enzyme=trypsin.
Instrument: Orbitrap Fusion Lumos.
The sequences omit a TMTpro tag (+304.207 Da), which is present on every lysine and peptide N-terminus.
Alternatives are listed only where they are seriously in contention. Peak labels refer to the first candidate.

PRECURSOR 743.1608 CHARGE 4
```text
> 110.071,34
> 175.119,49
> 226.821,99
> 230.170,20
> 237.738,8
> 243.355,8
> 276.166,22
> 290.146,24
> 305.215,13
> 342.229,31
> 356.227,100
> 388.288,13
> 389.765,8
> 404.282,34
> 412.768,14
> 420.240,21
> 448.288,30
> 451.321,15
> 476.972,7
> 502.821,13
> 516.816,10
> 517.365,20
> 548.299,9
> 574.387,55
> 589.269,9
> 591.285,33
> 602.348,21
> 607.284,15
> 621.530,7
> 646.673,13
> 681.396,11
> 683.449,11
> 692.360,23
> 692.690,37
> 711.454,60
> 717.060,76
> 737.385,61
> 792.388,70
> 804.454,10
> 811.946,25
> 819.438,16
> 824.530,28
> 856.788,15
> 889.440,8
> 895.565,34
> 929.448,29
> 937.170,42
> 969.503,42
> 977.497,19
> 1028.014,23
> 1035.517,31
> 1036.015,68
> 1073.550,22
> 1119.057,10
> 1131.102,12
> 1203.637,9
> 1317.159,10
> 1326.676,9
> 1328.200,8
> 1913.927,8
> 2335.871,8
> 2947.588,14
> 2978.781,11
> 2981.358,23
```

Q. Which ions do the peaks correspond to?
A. 175.119: y1, 290.146: y2, 792.388: y6, 929.448: y7, 969.503: y13(2+), 646.673: y13(3+), 692.360: y14(3+), 1073.550: y15(2+), 404.282: b1, 517.365: b2, 574.387: b3, 356.227: b4(2+), 824.530: b5, 412.768: b5(2+), 895.565: b6, 448.288: b6(2+), 516.816: b7(2+), 602.348: b9(2+), 110.071: imm H, 305.215: whole tag, 692.690: y14(3+)+i

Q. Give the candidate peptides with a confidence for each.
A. {"VIGHLAHGNLEYKHPYLEDR": "99%"}